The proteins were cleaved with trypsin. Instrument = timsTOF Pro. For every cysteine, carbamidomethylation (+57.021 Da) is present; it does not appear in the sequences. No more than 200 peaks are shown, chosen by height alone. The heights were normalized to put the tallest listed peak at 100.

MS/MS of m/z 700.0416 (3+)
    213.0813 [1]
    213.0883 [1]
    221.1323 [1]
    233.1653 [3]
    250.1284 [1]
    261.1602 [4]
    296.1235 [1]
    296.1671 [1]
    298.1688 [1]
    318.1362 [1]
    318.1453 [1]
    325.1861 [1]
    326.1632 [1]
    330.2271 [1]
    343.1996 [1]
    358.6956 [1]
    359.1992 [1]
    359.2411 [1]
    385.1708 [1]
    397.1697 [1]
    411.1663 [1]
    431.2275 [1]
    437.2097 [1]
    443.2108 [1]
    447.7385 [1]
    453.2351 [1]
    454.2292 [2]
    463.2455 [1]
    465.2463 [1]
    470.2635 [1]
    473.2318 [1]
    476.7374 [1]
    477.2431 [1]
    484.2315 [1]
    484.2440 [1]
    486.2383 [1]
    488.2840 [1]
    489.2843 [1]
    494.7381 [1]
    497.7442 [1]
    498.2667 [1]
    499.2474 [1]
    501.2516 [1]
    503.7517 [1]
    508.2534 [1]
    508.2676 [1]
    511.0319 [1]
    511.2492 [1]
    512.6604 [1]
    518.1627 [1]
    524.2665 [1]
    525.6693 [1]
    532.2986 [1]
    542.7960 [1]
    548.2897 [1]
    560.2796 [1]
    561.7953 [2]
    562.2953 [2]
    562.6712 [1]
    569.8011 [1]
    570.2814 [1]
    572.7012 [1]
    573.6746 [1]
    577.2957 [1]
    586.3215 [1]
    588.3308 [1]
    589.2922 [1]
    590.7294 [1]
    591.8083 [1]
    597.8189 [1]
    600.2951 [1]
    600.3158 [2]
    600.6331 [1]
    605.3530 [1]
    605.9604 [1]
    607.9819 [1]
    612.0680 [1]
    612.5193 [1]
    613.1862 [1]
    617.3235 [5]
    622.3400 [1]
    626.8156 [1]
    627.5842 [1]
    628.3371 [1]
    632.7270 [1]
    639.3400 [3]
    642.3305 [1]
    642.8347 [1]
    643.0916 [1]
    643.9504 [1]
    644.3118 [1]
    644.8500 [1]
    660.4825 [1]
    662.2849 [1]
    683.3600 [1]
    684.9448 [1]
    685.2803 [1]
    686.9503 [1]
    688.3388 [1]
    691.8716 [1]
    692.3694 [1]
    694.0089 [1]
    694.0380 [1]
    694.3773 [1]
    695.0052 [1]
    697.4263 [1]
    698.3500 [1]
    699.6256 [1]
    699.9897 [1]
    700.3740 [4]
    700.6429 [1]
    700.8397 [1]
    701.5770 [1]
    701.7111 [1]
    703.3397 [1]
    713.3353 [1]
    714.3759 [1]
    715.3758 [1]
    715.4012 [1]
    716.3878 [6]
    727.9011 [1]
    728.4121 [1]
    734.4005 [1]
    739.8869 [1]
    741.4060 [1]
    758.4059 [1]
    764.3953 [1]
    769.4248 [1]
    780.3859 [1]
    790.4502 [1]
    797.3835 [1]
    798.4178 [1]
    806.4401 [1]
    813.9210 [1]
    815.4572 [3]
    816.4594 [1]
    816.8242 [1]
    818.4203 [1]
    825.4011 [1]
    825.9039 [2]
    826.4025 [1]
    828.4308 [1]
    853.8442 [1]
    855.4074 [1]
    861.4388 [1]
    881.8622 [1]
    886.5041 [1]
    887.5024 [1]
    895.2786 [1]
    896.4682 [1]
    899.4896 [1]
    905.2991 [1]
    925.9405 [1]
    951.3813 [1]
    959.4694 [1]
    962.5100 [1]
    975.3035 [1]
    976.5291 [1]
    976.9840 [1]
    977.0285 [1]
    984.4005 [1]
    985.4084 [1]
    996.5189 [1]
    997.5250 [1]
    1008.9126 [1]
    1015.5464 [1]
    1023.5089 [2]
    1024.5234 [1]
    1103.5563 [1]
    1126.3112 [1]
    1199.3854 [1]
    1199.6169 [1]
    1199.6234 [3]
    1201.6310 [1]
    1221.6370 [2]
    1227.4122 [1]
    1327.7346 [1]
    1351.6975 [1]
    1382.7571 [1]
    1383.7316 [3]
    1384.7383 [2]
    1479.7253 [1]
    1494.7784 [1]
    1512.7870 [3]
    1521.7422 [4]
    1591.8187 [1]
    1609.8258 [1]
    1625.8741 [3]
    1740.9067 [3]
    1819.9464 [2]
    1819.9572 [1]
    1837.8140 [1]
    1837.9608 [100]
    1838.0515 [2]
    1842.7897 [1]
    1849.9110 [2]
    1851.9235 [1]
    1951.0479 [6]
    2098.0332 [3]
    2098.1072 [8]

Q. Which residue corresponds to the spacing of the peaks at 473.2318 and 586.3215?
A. The observed gap, 113.0897, agrees with the residue mass of leucine or isoleucine (L/I), 113.0841.

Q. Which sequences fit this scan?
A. {"FLPDLQGKPSEAVVEELAR": "99%"}

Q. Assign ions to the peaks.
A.
213.0883 int(PD)
233.1653 a2
261.1602 b2
358.6956 y6 2+
359.2411 y3
385.1708 int(PSEA)
443.2108 int(EELA)
454.2292 int(PDLQ)
470.2635 y4-H2O
473.2318 b4
488.2840 y4
508.2676 y9 2+
511.2492 int(PDLQG)
586.3215 b5
591.8083 y11-NH3 2+
597.8189 b11-H2O 2+
600.2951 y5-NH3
600.3158 y11 2+
617.3235 y5
639.3400 int(PDLQGK)
642.3305 b12 2+
642.8347 b12 2+ isotope
683.3600 b13-NH3 2+
691.8716 b13 2+
692.3694 b13 2+ isotope
694.0380 precursor-H2O 3+
694.3773 precursor-NH3 3+
714.3759 b6
715.3758 b6 isotope
716.3878 y6
741.4060 b14 2+
815.4572 y7
816.4594 y7 isotope
861.4388 b16-H2O 2+
886.5041 y8
899.4896 b8
962.5100 b18 2+
1015.5464 y9
1199.6234 y11
1327.7346 y12
1494.7784 y14-H2O
1512.7870 y14
1625.8741 y15
1740.9067 y16
1819.9464 y17-H2O
1837.9608 y17
1951.0479 y18
2098.1072 precursor